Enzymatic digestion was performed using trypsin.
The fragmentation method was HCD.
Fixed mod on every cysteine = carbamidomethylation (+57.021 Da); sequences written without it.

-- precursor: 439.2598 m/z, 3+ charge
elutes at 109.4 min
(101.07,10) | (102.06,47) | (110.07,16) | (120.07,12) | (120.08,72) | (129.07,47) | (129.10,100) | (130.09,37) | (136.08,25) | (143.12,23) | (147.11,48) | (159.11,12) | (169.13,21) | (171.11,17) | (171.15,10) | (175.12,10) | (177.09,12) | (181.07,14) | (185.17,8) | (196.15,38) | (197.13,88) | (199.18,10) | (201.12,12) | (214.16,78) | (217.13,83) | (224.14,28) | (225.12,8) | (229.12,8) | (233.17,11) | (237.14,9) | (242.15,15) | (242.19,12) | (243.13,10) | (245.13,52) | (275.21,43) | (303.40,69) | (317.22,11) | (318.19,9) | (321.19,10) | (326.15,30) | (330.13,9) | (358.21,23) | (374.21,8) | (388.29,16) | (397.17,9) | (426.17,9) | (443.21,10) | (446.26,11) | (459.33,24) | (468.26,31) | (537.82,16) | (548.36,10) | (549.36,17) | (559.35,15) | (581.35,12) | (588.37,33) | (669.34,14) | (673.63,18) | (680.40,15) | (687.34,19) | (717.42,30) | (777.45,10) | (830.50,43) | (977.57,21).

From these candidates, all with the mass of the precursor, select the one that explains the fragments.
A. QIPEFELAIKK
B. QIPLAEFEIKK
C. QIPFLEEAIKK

Option: C; peptide: QIPFLEEAIKK. Matched b and y ions stand at 7 for A, 6 for B and 10 for C.

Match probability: 99%
Explained peaks: a1 = 101.07; imm. E = 102.06; imm. F = 120.08; y1-18 = 129.10; y1-17 = 130.09; y1 = 147.11; a2 = 214.16; b2-18 = 224.14; b2-17 = 225.12; b2 = 242.15; y2 = 275.21; b3-18 = 321.19; internal-EEA = 330.13; internal-IPF = 358.21; y3 = 388.29; internal-LEEA = 443.21; y4 = 459.33; b4-18 = 468.26; y9^2 = 537.82; b5-18 = 581.35; y5 = 588.37; internal-PFLEEA = 687.34; y6 = 717.42; y7 = 830.50; y8 = 977.57